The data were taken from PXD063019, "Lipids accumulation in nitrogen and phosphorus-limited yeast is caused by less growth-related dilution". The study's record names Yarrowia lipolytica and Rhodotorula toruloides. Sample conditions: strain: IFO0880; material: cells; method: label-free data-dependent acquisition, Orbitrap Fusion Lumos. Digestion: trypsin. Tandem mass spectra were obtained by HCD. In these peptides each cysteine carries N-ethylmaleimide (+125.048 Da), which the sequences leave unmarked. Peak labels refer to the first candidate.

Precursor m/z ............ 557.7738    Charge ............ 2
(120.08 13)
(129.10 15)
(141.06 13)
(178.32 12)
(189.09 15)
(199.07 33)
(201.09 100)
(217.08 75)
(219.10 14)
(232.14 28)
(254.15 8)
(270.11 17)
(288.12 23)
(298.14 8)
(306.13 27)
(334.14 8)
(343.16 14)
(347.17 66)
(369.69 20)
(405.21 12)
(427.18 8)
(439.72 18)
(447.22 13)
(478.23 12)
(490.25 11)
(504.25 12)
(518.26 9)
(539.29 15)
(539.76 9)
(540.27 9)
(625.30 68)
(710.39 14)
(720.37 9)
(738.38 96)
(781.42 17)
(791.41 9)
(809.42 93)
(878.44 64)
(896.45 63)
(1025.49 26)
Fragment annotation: Imm-F (120.08), internal SE-CO (189.09), internal SE-H2O (199.07), y2-H2O (201.09), internal SE (217.08), y2 (219.10), y3-H2O (288.12), y3 (306.13), internal DAF (334.14), b6²⁺ (369.69), b7²⁺ (405.21), b8-H2O²⁺ (439.72), internal DAFL (447.22), b4 (478.23), y5 (490.25), b9-H2O²⁺ (504.25), b5 (625.30), b6-H2O (720.37), b6 (738.38), a7 (781.42), b7-H2O (791.41), b7 (809.42), b8-H2O (878.44), b8 (896.45), b9 (1025.49)
Suggested sequence: KYDAFLASEA
Confidence in the match: almost certain, 99%
Formula: C51H75N11O17
Monoisotopic mass: 1113.5342 Da
Explained intensity: 78%
Precursor neutral mass: 1113.533 Da
Peptide ends: one end was not made by the enzyme
Residues the ladder does not order: K1-A4